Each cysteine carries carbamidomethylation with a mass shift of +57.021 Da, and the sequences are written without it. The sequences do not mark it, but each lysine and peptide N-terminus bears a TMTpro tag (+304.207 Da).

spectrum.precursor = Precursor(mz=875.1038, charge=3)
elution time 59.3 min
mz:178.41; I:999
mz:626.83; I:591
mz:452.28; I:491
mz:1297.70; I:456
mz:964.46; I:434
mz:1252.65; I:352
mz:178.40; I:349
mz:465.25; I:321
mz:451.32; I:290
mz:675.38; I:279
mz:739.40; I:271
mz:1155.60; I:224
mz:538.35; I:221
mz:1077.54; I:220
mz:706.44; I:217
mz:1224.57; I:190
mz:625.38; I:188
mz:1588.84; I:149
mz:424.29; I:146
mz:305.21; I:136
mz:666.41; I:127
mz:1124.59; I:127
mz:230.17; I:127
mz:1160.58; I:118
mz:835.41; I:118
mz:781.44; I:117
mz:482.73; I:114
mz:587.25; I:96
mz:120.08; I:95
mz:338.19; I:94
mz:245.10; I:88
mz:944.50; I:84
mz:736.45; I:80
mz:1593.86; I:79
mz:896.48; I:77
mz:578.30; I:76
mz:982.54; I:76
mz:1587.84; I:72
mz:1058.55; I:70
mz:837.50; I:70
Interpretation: CPLCELM[Oxidation]FPPNYDQSK (0.99)
Elemental formula: C103[13C]14H181N23[15N]4O34S3
Matched intensity: 49%
Bond coverage: 14 of 15
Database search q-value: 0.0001
Residues whose order the peaks leave open: P2-L3
Ions assigned: 120.08 Imm-F; 305.21 intact tag; 451.32 y(1)+; 465.25 b(1)+; 538.35 y(2)+; 578.30 y(7)++; 587.25 int(PPNYD); 626.83 y(8)++; 666.41 y(3)+; 675.38 b(3)+; 781.44 y(4)+; 835.41 b(4)+; 944.50 y(5)+; 964.46 b(5)+; 1058.55 y(6)+; 1077.54 b(6)+; 1155.60 y(7)+; 1160.58 b(7)-CH4SO+; 1224.57 b(7)+; 1252.65 y(8)+
Probably mixed in: FPAFELDSSK (2+), giving 625.38 y(3)+; 896.48 b(5)+; 982.54 y(6)+; 1124.59 b(7)+; 1297.70 y(9)+

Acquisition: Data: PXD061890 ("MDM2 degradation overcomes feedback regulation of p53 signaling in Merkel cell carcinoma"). Sample species: Homo sapiens. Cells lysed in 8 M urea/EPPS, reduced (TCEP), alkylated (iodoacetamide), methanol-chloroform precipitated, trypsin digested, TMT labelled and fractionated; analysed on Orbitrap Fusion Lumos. The proteins underwent trypsin digestion. The peptide ions were fragmented by HCD; the mass spectrometer was Orbitrap Fusion Lumos.